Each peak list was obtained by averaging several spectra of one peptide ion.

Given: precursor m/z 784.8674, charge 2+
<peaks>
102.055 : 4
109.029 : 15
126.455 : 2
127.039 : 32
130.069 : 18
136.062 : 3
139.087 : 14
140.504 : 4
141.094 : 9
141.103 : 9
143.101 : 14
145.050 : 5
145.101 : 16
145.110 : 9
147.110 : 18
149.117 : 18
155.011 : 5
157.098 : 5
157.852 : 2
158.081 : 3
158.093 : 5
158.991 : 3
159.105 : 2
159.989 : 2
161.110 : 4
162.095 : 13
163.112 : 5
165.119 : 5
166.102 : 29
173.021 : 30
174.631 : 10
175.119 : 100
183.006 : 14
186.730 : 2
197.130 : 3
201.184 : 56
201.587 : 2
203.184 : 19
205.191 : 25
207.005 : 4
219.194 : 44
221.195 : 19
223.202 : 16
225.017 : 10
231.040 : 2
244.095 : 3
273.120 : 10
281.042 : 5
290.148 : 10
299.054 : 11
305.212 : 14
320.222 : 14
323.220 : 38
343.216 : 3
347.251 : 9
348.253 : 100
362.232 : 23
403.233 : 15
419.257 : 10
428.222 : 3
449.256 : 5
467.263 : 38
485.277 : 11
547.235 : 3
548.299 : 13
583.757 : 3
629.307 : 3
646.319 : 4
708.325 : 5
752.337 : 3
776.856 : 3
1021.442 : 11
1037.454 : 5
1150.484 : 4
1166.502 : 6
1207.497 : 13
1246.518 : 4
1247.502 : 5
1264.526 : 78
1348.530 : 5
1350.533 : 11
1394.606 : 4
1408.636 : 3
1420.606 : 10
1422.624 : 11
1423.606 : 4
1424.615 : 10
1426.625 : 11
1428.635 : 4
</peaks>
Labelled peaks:
- y1, 175.119
- y2, 290.148
- y3, 403.233
- y5, 646.319
- y8, 1021.442
- y9, 1150.484
- y10, 1207.497
- b1, 362.232
- b2, 419.257
- b3, 548.299
- b4, 708.325
- b7, 1037.454
- b8, 1166.502
- b10, 1394.606
- y1-NH3, 158.093
- y2-NH3, 273.120
- y5-NH3, 629.307
- E immonium, 102.055
- whole tag, 305.212
Call: [+304.2054]-GGEC[+57.0215]SQNEIDR
How sure: 0.99
PTMs: an iTRAQ 8-plex tag on the N-terminus and carbamidomethylation on C4
Monoisotopic mass: 1567.7203 Da
Bond coverage: 9 of 10
From protein: Glycerol dehydrogenase (gldA, P0A9S5)
Order taken from the database: S5-Q6

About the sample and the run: Organism of origin: Escherichia coli. Peptides were fragmented with HCD.